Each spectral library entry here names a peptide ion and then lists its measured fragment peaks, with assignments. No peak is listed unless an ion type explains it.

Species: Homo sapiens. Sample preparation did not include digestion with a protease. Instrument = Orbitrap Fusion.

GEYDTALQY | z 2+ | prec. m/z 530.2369
(101.0709,30) "immonium Q"
(102.0549,8) "immonium E"
(136.0759,100) "immonium Y"
(159.0765,46) "a2"
(182.0814,89) "y1"
(187.0716,39) "b2"
(270.1086,30) "internal DTA-H2O"
(288.1190,22) "internal DTA"
(292.1292,69) "y2-H2O"
(293.1136,56) "y2-NH3"
(310.1410,11) "y2"
(362.1346,24) "internal YDT-H2O"
(380.1459,20) "internal YDT"
(465.1622,9) "b4"
(566.2145,10) "b5"
(619.2375,25) "b6-H2O"
(637.2460,14) "b6"
(732.3270,9) "b7-H2O"
Assignment confidence: 0.99